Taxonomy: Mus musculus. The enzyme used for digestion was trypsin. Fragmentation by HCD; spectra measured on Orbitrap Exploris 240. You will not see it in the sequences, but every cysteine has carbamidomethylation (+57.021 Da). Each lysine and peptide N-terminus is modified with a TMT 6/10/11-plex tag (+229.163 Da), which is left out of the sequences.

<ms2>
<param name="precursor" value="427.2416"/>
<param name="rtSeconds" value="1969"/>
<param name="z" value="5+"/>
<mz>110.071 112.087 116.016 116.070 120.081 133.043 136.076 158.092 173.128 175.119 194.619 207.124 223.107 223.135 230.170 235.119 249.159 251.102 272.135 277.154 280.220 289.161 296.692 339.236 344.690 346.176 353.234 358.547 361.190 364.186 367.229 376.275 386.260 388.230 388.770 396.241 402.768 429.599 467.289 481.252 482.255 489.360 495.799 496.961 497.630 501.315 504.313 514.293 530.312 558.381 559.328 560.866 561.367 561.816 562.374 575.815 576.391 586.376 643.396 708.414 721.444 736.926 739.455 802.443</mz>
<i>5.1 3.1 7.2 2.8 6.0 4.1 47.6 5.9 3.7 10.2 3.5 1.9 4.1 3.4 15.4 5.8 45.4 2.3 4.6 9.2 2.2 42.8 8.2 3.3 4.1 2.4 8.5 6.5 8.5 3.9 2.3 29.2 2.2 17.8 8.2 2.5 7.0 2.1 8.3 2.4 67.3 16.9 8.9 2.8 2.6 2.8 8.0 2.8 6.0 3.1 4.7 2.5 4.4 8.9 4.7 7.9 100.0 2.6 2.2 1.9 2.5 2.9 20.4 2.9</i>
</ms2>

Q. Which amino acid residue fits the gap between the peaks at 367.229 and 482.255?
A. gap=115.026; residue=aspartate (D); residue mass=115.027

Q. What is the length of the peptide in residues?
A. The peptide is 15 residues long.

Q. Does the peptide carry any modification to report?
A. No, none.

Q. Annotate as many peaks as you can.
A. 175.12 y1, 289.16 y3, 388.23 y4, 194.62 y4^2+, 501.32 y5, 367.23 b1, 482.26 b2, 358.55 b5^3+, 396.24 b6^3+, 643.40 b7^2+, 158.09 y1-17, 272.14 y3-17, 339.24 a1, 110.07 H immonium, 112.09 R-17 immonium, 133.04 C(cam) immonium, 230.17 tag ion

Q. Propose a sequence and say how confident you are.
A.
- HDPHKLVEGCLVGGR 0.99

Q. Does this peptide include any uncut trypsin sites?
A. 1 left uncut: after K5.